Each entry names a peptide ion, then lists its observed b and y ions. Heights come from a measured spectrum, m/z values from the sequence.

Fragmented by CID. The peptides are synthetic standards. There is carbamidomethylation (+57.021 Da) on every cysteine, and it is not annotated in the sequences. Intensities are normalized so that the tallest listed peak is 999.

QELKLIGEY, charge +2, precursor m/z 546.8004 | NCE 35
m_z:182.081; height:444; ion:y1 | m_z:368.145; height:999; ion:y3 | m_z:456.263; height:333; ion:b8(2+) |
m_z:481.229; height:666; ion:y4 | m_z:482.771; height:333; ion:y8(2+) | m_z:594.313; height:222; ion:y5 |
m_z:722.408; height:222; ion:y6 | m_z:725.456; height:333; ion:b6 | m_z:835.492; height:111; ion:y7 |
m_z:911.520; height:111; ion:b8

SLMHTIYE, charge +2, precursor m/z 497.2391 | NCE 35
m_z:148.060; height:190; ion:y1 | m_z:201.123; height:190; ion:b2 | m_z:235.115; height:20; ion:b4(2+) |
m_z:311.124; height:999; ion:y2 | m_z:342.181; height:20; ion:b6(2+) | m_z:397.181; height:120; ion:y6(2+) |
m_z:424.208; height:220; ion:y3 | m_z:453.723; height:50; ion:y7(2+) | m_z:469.223; height:220; ion:b4 |
m_z:525.255; height:30; ion:y4 | m_z:570.270; height:50; ion:b5 | m_z:662.314; height:20; ion:y5 |
m_z:683.354; height:929; ion:b6 | m_z:793.355; height:320; ion:y6 | m_z:846.418; height:999; ion:b7

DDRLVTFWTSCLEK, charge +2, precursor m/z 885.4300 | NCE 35
m_z:276.155; height:20; ion:y2 | m_z:387.162; height:100; ion:b3 | m_z:500.246; height:180; ion:b4 |
m_z:535.752; height:30; ion:y8(2+) | m_z:549.270; height:140; ion:y4 | m_z:599.315; height:130; ion:b5 |
m_z:636.302; height:220; ion:y5 | m_z:691.314; height:20; ion:b11(2+) | m_z:700.362; height:30; ion:b6 |
m_z:737.350; height:350; ion:y6 | m_z:747.856; height:40; ion:b12(2+) | m_z:770.403; height:160; ion:y12(2+) |
m_z:812.377; height:90; ion:b13(2+) | m_z:847.431; height:90; ion:b7 | m_z:923.429; height:400; ion:y7 |
m_z:1033.510; height:80; ion:b8 | m_z:1070.498; height:250; ion:y8 | m_z:1134.558; height:60; ion:b9 |
m_z:1171.545; height:999; ion:y9 | m_z:1221.590; height:50; ion:b10 | m_z:1270.614; height:430; ion:y10 |
m_z:1383.698; height:140; ion:y11 | m_z:1494.705; height:20; ion:b12 | m_z:1623.747; height:60; ion:b13

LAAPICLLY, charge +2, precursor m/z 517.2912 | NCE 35
m_z:182.081; height:360; ion:y1 | m_z:185.128; height:60; ion:b2 | m_z:256.166; height:140; ion:b3 |
m_z:295.165; height:100; ion:y2 | m_z:353.218; height:10; ion:b4 | m_z:408.249; height:100; ion:y3 |
m_z:466.302; height:320; ion:b5 | m_z:568.280; height:310; ion:y4 | m_z:626.333; height:110; ion:b6 |
m_z:681.364; height:10; ion:y5 | m_z:739.417; height:260; ion:b7 | m_z:778.417; height:310; ion:y6 |
m_z:852.501; height:999; ion:b8

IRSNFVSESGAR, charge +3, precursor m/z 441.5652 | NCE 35
m_z:175.119; height:20; ion:y1 | m_z:246.156; height:10; ion:y2 | m_z:260.130; height:20; ion:y5(2+) |
m_z:303.178; height:330; ion:y3 | m_z:309.672; height:70; ion:b5(2+) | m_z:353.180; height:80; ion:y7(2+) |
m_z:357.224; height:10; ion:b3 | m_z:359.206; height:999; ion:b6(2+) | m_z:390.210; height:210; ion:y4 |
m_z:402.722; height:120; ion:b7(2+) | m_z:426.714; height:30; ion:y8(2+) | m_z:467.243; height:80; ion:b8(2+) |
m_z:471.267; height:20; ion:b4 | m_z:510.759; height:130; ion:b9(2+) | m_z:519.252; height:90; ion:y5 |
m_z:539.270; height:30; ion:b10(2+) | m_z:605.302; height:10; ion:y11(2+) | m_z:606.284; height:779; ion:y6 |
m_z:618.336; height:320; ion:b5 | m_z:705.353; height:30; ion:y7 | m_z:717.404; height:150; ion:b6 |
m_z:804.436; height:20; ion:b7

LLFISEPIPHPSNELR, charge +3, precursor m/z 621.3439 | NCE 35
m_z:227.175; height:90; ion:b2 | m_z:288.203; height:20; ion:y2 | m_z:374.244; height:130; ion:b3 |
m_z:475.246; height:60; ion:y8(2+) | m_z:487.328; height:80; ion:b4 | m_z:574.360; height:40; ion:b5 |
m_z:580.315; height:190; ion:y10(2+) | m_z:644.836; height:60; ion:y11(2+) | m_z:688.352; height:709; ion:y12(2+) |
m_z:703.403; height:60; ion:b6 | m_z:715.373; height:10; ion:y6 | m_z:744.894; height:350; ion:y13(2+) |
m_z:818.428; height:999; ion:y14(2+) | m_z:874.970; height:20; ion:y15(2+) | m_z:949.485; height:20; ion:y8

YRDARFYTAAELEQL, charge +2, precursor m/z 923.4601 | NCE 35
m_z:320.172; height:71; ion:b2 | m_z:435.199; height:599; ion:b3 | m_z:502.287; height:14; ion:y4 |
m_z:506.236; height:14; ion:b4 | m_z:537.262; height:29; ion:b8(2+) | m_z:572.780; height:43; ion:b9(2+) |
m_z:608.299; height:114; ion:b10(2+) | m_z:631.330; height:14; ion:y5 | m_z:662.337; height:100; ion:b5 |
m_z:672.820; height:657; ion:b11(2+) | m_z:702.367; height:14; ion:y6 | m_z:729.362; height:157; ion:b12(2+) |
m_z:763.878; height:29; ion:y13(2+) | m_z:773.404; height:29; ion:y7 | m_z:793.884; height:742; ion:b13(2+) |
m_z:809.405; height:29; ion:b6 | m_z:841.928; height:29; ion:y14(2+) | m_z:857.913; height:642; ion:b14(2+) |
m_z:874.452; height:29; ion:y8 | m_z:972.469; height:29; ion:b7 | m_z:1144.553; height:29; ion:b9 |
m_z:1215.591; height:29; ion:b10 | m_z:1340.684; height:29; ion:y11 | m_z:1344.633; height:14; ion:b11 |
m_z:1411.722; height:999; ion:y12 | m_z:1526.749; height:143; ion:y13

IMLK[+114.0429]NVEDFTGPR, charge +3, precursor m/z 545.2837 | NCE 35
m_z:175.119; height:20; ion:y1 | m_z:245.132; height:230; ion:b2 | m_z:272.172; height:40; ion:y2 |
m_z:289.158; height:30; ion:y5(2+) | m_z:300.681; height:20; ion:b4(2+) | m_z:329.193; height:330; ion:y3 |
m_z:346.672; height:20; ion:y6(2+) | m_z:357.702; height:20; ion:b5(2+) | m_z:358.216; height:80; ion:b3 |
m_z:407.236; height:100; ion:b6(2+) | m_z:411.193; height:40; ion:y7(2+) | m_z:430.241; height:340; ion:y4 |
m_z:460.727; height:50; ion:y8(2+) | m_z:471.758; height:150; ion:b7(2+) | m_z:517.749; height:70; ion:y9(2+) |
m_z:529.271; height:110; ion:b8(2+) | m_z:577.309; height:160; ion:y5 | m_z:600.354; height:120; ion:b4 |
m_z:602.805; height:100; ion:b9(2+) | m_z:638.818; height:260; ion:y10(2+) | m_z:653.329; height:120; ion:b10(2+) |
m_z:681.840; height:20; ion:b11(2+) | m_z:692.336; height:390; ion:y6 | m_z:695.360; height:999; ion:y11(2+) |
m_z:714.397; height:50; ion:b5 | m_z:760.880; height:150; ion:y12(2+) | m_z:813.465; height:150; ion:b6 |
m_z:821.379; height:200; ion:y7 | m_z:920.447; height:10; ion:y8 | m_z:942.508; height:40; ion:b7 |
m_z:1034.490; height:20; ion:y9 | m_z:1057.535; height:20; ion:b8

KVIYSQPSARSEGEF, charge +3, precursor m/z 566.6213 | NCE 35
m_z:166.086; height:30; ion:y1 | m_z:341.255; height:20; ion:b3 | m_z:352.150; height:10; ion:y3 |
m_z:360.208; height:40; ion:b6(2+) | m_z:452.250; height:40; ion:b8(2+) | m_z:481.193; height:50; ion:y4 |
m_z:490.228; height:120; ion:y9(2+) | m_z:504.318; height:20; ion:b4 | m_z:554.257; height:60; ion:y10(2+) |
m_z:591.350; height:10; ion:b5 | m_z:609.336; height:10; ion:b11(2+) | m_z:673.857; height:80; ion:b12(2+) |
m_z:679.305; height:20; ion:y12(2+) | m_z:702.367; height:40; ion:b13(2+) | m_z:719.409; height:110; ion:b6 |
m_z:724.326; height:20; ion:y6 | m_z:735.847; height:40; ion:y13(2+) | m_z:766.889; height:999; ion:b14(2+) |
m_z:795.363; height:20; ion:y7 | m_z:979.448; height:50; ion:y9

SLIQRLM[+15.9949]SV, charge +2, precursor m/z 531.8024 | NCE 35
m_z:201.123; height:210; ion:b2 | m_z:205.118; height:300; ion:y2 | m_z:314.207; height:180; ion:b3 |
m_z:352.154; height:210; ion:y3 | m_z:429.747; height:230; ion:b7(2+) | m_z:431.744; height:999; ion:y7(2+) |
m_z:442.266; height:80; ion:b4 | m_z:465.238; height:190; ion:y4 | m_z:473.263; height:390; ion:b8(2+) |
m_z:488.286; height:30; ion:y8(2+) | m_z:598.367; height:220; ion:b5 | m_z:621.339; height:230; ion:y5 |
m_z:711.451; height:330; ion:b6 | m_z:749.397; height:529; ion:y6 | m_z:858.487; height:719; ion:b7 |
m_z:862.482; height:320; ion:y7 | m_z:945.519; height:30; ion:b8